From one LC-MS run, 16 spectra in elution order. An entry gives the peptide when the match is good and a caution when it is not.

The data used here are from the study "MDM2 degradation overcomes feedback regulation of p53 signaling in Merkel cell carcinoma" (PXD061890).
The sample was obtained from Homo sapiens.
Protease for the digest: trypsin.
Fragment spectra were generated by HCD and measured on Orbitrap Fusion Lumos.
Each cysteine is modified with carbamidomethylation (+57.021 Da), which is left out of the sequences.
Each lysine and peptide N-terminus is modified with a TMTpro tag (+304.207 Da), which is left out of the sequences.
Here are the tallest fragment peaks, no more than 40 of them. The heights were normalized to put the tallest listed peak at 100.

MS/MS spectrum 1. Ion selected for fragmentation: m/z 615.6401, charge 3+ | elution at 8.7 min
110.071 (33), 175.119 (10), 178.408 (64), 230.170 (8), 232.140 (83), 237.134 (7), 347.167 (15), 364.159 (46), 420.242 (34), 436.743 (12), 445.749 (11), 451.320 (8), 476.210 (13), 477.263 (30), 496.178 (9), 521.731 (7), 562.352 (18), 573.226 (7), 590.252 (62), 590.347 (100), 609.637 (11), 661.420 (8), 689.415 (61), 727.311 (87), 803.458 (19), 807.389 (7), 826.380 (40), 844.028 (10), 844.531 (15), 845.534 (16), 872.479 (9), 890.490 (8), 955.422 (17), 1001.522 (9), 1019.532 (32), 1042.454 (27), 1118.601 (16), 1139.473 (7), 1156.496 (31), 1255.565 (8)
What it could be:
- N[Deamidated]GLVNSEVHNEDGR | almost certain
Theoretical neutral mass: 1843.8985 Da; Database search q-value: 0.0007; Organism: Homo sapiens
Fragment matches: immonium H at 110.071 | y1 at 175.119 | y2 at 232.140 | int. VH at 237.134 | y3 at 347.167 | y6++ at 364.159 | b1 at 420.242 | y4 at 476.210 | b2 at 477.263 | int. HNED at 496.178 | y9++ at 521.731 | a3 at 562.352 | y5-NH3 at 573.226 | y5 at 590.252 | b3 at 590.347 | parent-H2O+++ at 609.637 | a4 at 661.420 | b4 at 689.415 | y6 at 727.311 | b5 at 803.458 | b12++ at 807.389 | y7 at 826.380 | b6-H2O at 872.479 | b6 at 890.490 | y8 at 955.422 | b7-H2O at 1001.522 | b7 at 1019.532 | y9 at 1042.454 | b8 at 1118.601 | y10-NH3 at 1139.473 | y10 at 1156.496 | y11 at 1255.565

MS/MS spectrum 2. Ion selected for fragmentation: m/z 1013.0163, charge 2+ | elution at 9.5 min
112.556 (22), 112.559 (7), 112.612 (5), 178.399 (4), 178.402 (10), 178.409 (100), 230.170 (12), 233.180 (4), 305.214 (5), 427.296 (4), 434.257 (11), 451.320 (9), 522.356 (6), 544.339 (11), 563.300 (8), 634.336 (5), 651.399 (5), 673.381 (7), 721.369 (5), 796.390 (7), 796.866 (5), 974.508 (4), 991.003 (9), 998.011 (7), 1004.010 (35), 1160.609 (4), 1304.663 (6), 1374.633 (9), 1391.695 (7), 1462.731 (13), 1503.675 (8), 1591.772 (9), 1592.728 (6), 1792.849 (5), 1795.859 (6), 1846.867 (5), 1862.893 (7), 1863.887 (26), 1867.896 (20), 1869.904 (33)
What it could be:
- EEASGSSVTAEEAK with a sodium ion in place of a proton (+21.982 Da); the site is not settled | highly likely
Organism: Homo sapiens
Fragment matches: tag ion at 305.214 | b1 at 434.257 | y1 at 451.320 | y2 at 522.356 | b2 at 563.300 | b3 at 634.336 | y3 at 651.399 | b4 at 721.369 | y13++ at 796.390 | y6 at 974.508 | parent-H2O++ at 1004.010 | y8 at 1160.609 | y10 at 1304.663 | b11 at 1374.633 | y11 at 1391.695 | y12 at 1462.731 | b12 at 1503.675 | y13 at 1591.772

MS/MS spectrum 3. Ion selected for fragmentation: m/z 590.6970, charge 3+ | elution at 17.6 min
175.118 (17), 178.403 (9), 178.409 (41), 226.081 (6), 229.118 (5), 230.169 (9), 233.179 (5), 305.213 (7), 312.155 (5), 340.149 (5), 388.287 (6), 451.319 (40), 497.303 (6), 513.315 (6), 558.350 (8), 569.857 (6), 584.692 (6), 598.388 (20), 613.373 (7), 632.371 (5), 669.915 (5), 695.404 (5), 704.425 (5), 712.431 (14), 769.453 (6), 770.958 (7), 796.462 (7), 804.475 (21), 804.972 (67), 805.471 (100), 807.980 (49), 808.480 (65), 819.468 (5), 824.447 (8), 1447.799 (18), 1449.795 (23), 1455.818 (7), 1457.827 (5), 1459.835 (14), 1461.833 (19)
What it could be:
- GGSKSISISVAR | more likely than not
Fragment matches: y1 at 175.118 | tag ion at 305.213 | b5++ at 513.315 | b6++ at 569.857 | parent-H2O+++ at 584.692 | b7++ at 613.373 | y6 at 632.371 | b8++ at 669.915 | b9-H2O++ at 704.425

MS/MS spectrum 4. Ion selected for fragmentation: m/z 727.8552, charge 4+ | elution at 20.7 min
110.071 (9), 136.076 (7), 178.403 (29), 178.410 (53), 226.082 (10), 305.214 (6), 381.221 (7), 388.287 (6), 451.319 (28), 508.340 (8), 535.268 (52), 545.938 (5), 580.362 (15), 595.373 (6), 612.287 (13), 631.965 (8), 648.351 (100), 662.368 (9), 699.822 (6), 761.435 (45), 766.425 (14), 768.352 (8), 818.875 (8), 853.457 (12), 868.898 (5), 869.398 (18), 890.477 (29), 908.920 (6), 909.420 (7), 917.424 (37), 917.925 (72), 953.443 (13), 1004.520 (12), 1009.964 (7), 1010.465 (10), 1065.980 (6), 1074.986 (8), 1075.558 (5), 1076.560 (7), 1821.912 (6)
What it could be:
- DDIIENAPTTHTEEYSGEEK plus a sodium ion in place of a proton (+21.982 Da), site not determined | highly likely
Organism: Homo sapiens
Fragment matches: immonium H at 110.071 | immonium Y at 136.076 | tag ion at 305.214 | y1 at 451.319 | b2 at 535.268 | y2 at 580.362 | b3 at 648.351 | b4 at 761.435 | y4 at 766.425 | y5 at 853.457 | y12++ at 868.898 | b5 at 890.477 | y13++ at 917.424 | y13++ 13C at 917.925 | b6 at 1004.520 | y15++ at 1009.964 | y15++ 13C at 1010.465 | y16-NH3++ at 1065.980 | b7 at 1075.558 | b7 13C at 1076.560

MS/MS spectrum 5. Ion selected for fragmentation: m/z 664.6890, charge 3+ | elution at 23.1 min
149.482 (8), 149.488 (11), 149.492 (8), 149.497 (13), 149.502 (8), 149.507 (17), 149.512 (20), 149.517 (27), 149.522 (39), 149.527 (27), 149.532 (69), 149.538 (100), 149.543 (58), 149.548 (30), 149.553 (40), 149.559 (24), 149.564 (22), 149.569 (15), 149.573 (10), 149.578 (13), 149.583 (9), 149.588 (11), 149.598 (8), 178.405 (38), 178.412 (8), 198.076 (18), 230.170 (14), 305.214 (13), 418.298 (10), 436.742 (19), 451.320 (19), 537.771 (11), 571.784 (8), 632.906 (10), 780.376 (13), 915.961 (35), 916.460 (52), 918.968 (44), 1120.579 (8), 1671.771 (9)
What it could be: unidentified

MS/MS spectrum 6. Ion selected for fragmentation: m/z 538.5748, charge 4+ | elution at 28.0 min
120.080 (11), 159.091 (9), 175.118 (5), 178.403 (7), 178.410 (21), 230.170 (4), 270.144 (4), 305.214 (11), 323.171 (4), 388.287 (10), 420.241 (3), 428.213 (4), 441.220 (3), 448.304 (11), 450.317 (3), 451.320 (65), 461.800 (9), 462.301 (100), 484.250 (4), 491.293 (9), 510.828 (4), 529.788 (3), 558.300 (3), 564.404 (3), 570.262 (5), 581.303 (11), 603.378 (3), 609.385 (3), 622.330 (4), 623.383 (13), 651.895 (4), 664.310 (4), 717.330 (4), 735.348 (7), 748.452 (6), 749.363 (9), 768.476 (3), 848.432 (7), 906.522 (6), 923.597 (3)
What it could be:
- WKPPQGTD[Dehydrated]SIK | about even
- WKPPQGTDS[Dehydrated]IK | less likely
- WKPPQGT[Dehydrated]DSIK | less likely
Too few site-determining ions to place the modification firmly.
Organism: Homo sapiens
Fragment matches for the leading candidate: immonium W at 159.091 | tag ion at 305.214 | int. PPQ at 323.171 | y1 at 451.320 | b2++ at 462.301 | b1 at 491.293 | b3++ at 510.828 | y2 at 564.404 | b5++ at 623.383 | b6++ at 651.895 | y4 at 748.452 | y6 at 906.522 | b2 at 923.597

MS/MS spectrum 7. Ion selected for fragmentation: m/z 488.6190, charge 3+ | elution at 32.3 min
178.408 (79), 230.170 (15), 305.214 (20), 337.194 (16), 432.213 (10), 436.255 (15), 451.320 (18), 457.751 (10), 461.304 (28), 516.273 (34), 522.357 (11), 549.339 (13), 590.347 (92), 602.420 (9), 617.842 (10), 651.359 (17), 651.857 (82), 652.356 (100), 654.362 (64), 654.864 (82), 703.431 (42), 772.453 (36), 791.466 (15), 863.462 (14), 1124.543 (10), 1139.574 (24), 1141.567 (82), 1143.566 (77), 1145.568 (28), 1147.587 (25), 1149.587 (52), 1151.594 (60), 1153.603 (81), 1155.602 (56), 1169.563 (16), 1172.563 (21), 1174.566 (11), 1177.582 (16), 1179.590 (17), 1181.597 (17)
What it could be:
- MIIEEAK, carrying a sodium ion in place of a proton (+21.982 Da) at an undetermined site | less likely
Fragment matches: tag ion at 305.214 | y3++ at 337.194 | b1 at 436.255 | y1 at 451.320 | y2 at 522.357 | b2 at 549.339 | b4 at 791.466

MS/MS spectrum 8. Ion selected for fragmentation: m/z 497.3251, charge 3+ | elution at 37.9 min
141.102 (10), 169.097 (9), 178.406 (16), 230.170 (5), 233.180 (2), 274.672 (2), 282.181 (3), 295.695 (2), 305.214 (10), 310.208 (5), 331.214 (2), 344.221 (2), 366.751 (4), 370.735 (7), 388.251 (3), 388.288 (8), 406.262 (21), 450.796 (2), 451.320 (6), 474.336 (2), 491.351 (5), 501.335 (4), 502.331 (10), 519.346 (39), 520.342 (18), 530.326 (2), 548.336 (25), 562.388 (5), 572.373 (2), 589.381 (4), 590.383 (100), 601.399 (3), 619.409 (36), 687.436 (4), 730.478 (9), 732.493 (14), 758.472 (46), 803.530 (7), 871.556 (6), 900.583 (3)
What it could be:
- TIAPALVS[Dehydrated]K | highly likely
Theoretical neutral mass: 1488.9525 Da; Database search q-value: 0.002; Organism: Homo sapiens
Fragment matches: int. AP-CO at 141.102 | int. AP at 169.097 | int. IAP at 282.181 | tag ion at 305.214 | y3++ at 310.208 | y4++ at 366.751 | b1 at 406.262 | y6++ at 450.796 | y1 at 451.320 | a2 at 491.351 | b2-H2O at 501.335 | y2-H2O at 502.331 | b2 at 519.346 | y2 at 520.342 | a3 at 562.388 | b3-H2O at 572.373 | b3 at 590.383 | y3-H2O at 601.399 | y3 at 619.409 | b4 at 687.436 | a5 at 730.478 | y4 at 732.493 | b5 at 758.472 | y5 at 803.530 | b6 at 871.556 | y6 at 900.583

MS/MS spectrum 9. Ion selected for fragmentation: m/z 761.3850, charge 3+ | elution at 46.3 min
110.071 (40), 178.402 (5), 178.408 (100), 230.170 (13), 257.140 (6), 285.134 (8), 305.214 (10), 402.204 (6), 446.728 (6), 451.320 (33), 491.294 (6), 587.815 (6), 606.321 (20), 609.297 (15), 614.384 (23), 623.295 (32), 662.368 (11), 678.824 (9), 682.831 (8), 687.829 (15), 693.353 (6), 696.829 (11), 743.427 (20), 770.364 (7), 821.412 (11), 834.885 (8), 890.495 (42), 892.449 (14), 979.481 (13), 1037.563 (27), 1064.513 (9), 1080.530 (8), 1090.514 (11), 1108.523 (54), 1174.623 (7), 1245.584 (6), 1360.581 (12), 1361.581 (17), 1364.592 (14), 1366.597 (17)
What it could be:
- WDSQASEHFFEYK | almost certain
Theoretical neutral mass: 2281.1301 Da; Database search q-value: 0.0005; Organism: Homo sapiens; Specificity: one end was not made by the enzyme
Fragment matches: immonium H at 110.071 | int. HF-CO at 257.140 | int. HF at 285.134 | tag ion at 305.214 | y1 at 451.320 | b1 at 491.294 | y6++ at 587.815 | b2 at 606.321 | y2 at 614.384 | b8++ at 623.295 | b9-H2O++ at 687.829 | b3 at 693.353 | b9++ at 696.829 | y3 at 743.427 | b10++ at 770.364 | b4 at 821.412 | b11++ at 834.885 | y4 at 890.495 | b5 at 892.449 | b6 at 979.481 | y5 at 1037.563 | a7 at 1080.530 | b7-H2O at 1090.514 | b7 at 1108.523 | y6 at 1174.623 | b8 at 1245.584

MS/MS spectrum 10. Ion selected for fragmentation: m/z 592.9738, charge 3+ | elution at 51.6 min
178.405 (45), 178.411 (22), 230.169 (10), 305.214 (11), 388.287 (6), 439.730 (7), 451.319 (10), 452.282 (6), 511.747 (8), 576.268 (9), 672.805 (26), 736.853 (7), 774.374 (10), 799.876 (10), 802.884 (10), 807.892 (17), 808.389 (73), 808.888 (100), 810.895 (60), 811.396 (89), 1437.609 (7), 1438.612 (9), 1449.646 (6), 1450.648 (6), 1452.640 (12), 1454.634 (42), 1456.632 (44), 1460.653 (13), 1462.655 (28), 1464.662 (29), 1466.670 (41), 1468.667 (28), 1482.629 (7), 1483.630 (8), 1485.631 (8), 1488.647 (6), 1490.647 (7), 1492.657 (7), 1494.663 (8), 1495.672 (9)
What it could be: no reliable match

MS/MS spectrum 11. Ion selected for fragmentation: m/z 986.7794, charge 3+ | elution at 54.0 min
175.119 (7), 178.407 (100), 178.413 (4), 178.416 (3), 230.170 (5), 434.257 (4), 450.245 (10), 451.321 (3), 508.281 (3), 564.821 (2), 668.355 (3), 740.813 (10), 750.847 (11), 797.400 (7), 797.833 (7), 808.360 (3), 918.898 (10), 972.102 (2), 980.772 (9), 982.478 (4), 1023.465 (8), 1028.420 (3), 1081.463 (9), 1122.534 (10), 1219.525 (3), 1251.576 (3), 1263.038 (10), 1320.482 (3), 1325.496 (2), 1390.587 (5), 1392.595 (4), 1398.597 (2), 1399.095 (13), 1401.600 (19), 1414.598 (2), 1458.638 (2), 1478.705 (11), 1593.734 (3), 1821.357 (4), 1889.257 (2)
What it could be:
- ESFEGQMTEDNIEVGICNEAGFR + a sodium ion in place of a proton (+21.982 Da) (site open) | highly likely
Organism: Homo sapiens
Fragment matches: y1 at 175.119 | b1 at 434.257 | y4 at 450.245 | b3 at 668.355 | b4 at 797.400 | y14++ at 808.360 | parent-H2O+++ at 980.772 | b6 at 982.478 | y9 at 1023.465 | y19++ at 1081.463 | y10 at 1122.534 | y21++ at 1219.525 | y11 at 1251.576 | y22++ at 1263.038 | y13 at 1478.705

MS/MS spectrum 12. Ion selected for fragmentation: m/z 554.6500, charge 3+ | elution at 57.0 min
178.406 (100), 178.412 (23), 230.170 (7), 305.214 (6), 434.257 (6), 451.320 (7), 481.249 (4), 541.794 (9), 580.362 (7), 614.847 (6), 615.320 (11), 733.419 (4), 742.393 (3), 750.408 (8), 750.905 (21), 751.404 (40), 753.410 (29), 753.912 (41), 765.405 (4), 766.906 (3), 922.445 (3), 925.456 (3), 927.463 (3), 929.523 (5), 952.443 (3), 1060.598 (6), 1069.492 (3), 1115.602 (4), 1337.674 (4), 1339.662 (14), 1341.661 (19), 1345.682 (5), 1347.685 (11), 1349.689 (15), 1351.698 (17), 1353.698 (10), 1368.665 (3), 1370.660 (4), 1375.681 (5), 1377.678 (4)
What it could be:
- ELWVIDEK, carrying a sodium ion in place of a proton (+21.982 Da) at an undetermined site | about even
- ERYELSEK | less likely
The fragments do not clearly separate these candidates.
Fragment matches for the leading candidate: tag ion at 305.214 | b1 at 434.257 | y1 at 451.320 | y2 at 580.362 | y7++ at 614.847 | b3 at 733.419 | y5 at 929.523 | y6 at 1115.602

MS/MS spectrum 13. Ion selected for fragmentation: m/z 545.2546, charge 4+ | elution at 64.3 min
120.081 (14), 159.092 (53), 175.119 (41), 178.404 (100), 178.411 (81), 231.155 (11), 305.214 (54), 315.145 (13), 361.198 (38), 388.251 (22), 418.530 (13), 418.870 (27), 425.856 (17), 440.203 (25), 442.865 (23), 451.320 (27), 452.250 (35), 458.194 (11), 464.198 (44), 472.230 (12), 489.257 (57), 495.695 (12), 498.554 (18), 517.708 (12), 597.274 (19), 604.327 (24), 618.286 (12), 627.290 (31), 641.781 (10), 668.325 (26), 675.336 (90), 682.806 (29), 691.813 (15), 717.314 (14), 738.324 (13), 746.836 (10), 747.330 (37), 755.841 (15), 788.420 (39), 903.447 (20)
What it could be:
- M[Oxidation]TDQEAIQDLWQWR plus a calcium ion in place of two protons (+37.947 Da), site not determined | highly likely
Organism: Homo sapiens
Fragment matches: immonium W at 159.092 | y1 at 175.119 | tag ion at 305.214 | int. WQ at 315.145 | y2 at 361.198 | b1 at 452.250 | y3-NH3 at 472.230 | y3 at 489.257 | b3-CH4SO at 604.327 | y9-H2O++ at 618.286 | y9++ at 627.290 | b3 at 668.325 | y4 at 675.336 | y10-H2O++ at 682.806 | y10++ at 691.813 | y11-H2O++ at 746.836 | y11-NH3++ at 747.330 | y11++ at 755.841 | y5 at 788.420

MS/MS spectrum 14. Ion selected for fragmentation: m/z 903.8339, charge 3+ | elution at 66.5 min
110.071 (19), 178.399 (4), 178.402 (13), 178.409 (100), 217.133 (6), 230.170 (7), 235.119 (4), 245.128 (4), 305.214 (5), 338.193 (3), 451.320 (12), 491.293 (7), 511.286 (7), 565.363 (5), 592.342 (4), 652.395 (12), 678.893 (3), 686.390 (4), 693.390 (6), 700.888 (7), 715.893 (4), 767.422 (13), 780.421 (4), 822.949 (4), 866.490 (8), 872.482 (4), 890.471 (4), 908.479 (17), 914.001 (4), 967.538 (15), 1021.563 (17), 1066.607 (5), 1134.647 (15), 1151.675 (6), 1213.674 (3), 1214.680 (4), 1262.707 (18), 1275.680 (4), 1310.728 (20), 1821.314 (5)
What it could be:
- WTTSQLLQHPFVTVDSNK | almost certain
Theoretical neutral mass: 2708.4783 Da; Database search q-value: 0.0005; Organism: Homo sapiens
Fragment matches: immonium H at 110.071 | int. PF-CO at 217.133 | int. HP at 235.119 | int. PF at 245.128 | tag ion at 305.214 | y1 at 451.320 | b1 at 491.293 | y2 at 565.363 | b2 at 592.342 | y3 at 652.395 | b3 at 693.390 | y4 at 767.422 | b4 at 780.421 | y5 at 866.490 | b5-H2O at 890.471 | b5 at 908.479 | y6 at 967.538 | b6 at 1021.563 | y7 at 1066.607 | b7 at 1134.647 | y8 at 1213.674 | y8 13C at 1214.680 | b8 at 1262.707 | y9 at 1310.728

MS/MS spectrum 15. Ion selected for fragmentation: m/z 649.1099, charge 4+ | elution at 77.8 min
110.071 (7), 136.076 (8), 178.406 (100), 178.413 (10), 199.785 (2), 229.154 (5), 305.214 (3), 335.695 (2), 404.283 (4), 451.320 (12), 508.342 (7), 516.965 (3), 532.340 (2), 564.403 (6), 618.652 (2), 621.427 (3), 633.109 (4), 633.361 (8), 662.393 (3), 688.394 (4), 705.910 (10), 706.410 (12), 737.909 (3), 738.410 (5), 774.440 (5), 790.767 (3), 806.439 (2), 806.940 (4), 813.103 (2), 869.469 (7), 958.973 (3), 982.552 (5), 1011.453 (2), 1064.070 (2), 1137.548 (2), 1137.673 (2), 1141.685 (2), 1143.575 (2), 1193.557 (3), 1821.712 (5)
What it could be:
- VQSSYLHSLLEM[Oxidation]GELLK with a sodium ion in place of a proton (+21.982 Da); the site is not settled | highly likely
Organism: Homo sapiens
Fragment matches: immonium H at 110.071 | immonium Y at 136.076 | tag ion at 305.214 | b1 at 404.283 | y1 at 451.320 | b2 at 532.340 | y2 at 564.403 | parent-CH4SO++++ at 633.109 | parent-CH4SO++++ 13C at 633.361 | b4-H2O at 688.394 | y10-CH4SO++ at 705.910 | b4 at 706.410 | y10++ at 737.909 | y10++ 13C at 738.410 | y11-CH4SO++ at 774.440 | y11++ at 806.439 | y11++ 13C at 806.940 | b5 at 869.469 | b14++ at 958.973 | b6 at 982.552

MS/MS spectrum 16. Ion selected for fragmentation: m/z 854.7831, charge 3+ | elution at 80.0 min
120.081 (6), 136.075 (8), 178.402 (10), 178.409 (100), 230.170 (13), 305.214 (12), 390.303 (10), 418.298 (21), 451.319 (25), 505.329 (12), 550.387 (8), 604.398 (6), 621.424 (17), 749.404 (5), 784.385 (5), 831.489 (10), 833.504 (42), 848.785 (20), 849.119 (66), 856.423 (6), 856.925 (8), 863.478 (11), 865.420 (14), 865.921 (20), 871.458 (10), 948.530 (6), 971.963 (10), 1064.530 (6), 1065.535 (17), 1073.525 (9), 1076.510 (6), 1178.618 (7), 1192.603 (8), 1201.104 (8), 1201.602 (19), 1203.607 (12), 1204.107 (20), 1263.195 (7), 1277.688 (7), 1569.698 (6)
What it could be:
- ISVGSDSDLVIWDPDAVK, carrying a potassium ion in place of a proton (+37.956 Da) at an undetermined site | highly likely
Organism: Homo sapiens
Fragment matches: tag ion at 305.214 | a1 at 390.303 | b1 at 418.298 | y1 at 451.319 | b2 at 505.329 | y2 at 550.387 | b3 at 604.398 | y3 at 621.424 | y10++ at 749.404 | y5 at 833.504 | parent-H2O+++ at 848.785 | b6 at 863.478 | b8 at 1065.535 | b9 at 1178.618 | b10 at 1277.688